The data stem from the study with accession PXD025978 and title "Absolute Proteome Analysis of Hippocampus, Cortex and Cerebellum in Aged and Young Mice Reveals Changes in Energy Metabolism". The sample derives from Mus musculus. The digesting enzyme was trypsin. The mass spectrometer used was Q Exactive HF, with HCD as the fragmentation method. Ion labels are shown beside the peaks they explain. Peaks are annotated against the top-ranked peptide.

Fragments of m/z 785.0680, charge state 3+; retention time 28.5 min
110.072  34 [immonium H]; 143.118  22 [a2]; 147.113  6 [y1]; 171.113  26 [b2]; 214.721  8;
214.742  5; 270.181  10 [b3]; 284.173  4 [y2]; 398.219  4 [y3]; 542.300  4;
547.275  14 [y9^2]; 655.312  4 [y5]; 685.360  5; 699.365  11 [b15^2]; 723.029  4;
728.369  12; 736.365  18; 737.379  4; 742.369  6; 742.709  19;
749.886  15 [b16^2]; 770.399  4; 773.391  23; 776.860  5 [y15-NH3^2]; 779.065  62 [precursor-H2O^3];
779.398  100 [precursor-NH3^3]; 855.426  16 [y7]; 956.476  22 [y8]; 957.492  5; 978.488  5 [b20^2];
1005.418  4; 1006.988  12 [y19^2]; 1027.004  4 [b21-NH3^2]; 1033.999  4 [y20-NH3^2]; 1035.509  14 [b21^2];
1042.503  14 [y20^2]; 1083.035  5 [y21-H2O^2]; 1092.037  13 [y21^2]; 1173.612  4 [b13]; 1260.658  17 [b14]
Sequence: AVVASSRLGSASSSHTSIQENHK
Match confidence: confident
Modifications: none; Chemical formula: C96H161N33O36; Calculated monoisotopic mass: 2352.1782 Da; Backbone bonds with an ion: 11 of 22; Order taken from the database: A1-V2, S5-S13, S17-I18, Q19-E20